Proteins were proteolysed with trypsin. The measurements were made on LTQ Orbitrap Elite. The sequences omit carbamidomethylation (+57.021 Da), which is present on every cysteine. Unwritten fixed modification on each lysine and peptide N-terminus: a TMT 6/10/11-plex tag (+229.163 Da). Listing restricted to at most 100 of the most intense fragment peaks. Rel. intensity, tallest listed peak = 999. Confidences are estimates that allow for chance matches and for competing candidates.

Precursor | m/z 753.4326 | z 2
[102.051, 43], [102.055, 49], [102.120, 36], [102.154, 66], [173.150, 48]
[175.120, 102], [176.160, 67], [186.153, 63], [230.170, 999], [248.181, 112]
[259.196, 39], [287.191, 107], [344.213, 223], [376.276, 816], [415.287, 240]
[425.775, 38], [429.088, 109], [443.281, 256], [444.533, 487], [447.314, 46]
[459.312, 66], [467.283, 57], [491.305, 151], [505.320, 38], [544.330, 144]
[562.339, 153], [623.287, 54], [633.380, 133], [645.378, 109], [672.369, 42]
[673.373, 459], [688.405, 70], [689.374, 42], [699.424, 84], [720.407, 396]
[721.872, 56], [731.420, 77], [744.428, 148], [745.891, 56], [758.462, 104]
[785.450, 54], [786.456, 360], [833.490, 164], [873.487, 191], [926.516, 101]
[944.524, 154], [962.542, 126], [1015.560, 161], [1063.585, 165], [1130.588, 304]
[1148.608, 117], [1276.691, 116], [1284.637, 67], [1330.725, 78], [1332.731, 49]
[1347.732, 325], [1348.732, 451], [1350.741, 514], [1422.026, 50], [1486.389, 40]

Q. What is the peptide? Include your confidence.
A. GGVTEISAADK - 0.99

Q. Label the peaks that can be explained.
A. 102.055 E immonium; 230.170 intact tag; 259.196 a1; 287.191 b1; 344.213 b2; 376.276 y1; 415.287 a3; 443.281 b3; 491.305 y2; 544.330 b4; 562.339 y3; 633.380 y4; 645.378 a5; 673.373 b5; 720.407 y5; 744.428 p-H2O++; 758.462 a6; 786.456 b6; 833.490 y6; 873.487 b7; 926.516 b8-H2O; 944.524 b8; 962.542 y7; 1015.560 b9; 1063.585 y8; 1130.588 b10

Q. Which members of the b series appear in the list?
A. b1, b2, b3, b4, b5, b6, b7, b8, b9 and b10.

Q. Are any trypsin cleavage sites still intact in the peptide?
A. No site was missed.

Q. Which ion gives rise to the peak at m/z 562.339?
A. The peak at m/z 562.339 is the ion y3, which here means the last 3 residues (ADK), charge 1+.

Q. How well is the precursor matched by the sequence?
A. The m/z calculates to 753.4324, so the error is +0.3 ppm.